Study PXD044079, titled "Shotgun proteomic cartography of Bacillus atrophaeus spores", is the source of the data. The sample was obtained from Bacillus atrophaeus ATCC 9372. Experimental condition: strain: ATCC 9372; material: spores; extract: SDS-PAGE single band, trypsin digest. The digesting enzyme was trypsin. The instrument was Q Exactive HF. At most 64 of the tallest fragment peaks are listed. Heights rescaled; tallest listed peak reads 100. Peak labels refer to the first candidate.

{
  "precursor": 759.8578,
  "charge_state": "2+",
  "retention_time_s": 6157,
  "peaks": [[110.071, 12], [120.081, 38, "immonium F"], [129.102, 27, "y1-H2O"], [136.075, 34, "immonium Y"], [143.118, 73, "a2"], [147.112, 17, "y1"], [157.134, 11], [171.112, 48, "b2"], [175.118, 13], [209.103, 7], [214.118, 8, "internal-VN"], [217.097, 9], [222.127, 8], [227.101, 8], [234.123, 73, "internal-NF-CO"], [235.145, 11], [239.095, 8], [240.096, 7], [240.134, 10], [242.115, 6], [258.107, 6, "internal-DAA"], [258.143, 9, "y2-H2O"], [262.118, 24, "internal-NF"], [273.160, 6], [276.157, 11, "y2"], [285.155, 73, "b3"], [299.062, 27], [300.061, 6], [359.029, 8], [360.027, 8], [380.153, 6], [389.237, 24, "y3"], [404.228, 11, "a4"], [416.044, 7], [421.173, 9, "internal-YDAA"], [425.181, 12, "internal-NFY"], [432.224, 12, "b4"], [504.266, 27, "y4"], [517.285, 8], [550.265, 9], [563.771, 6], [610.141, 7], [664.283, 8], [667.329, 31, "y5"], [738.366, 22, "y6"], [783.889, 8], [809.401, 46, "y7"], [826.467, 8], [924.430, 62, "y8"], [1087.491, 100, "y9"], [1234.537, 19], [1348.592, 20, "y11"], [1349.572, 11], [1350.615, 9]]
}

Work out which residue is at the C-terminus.
It is lysine (K).

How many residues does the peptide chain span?
Its length is 13 residues.

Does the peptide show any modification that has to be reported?
None to report.

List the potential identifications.
#1 AVNFYDAAYDLEK (near certain)

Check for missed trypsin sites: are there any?
Zero missed sites.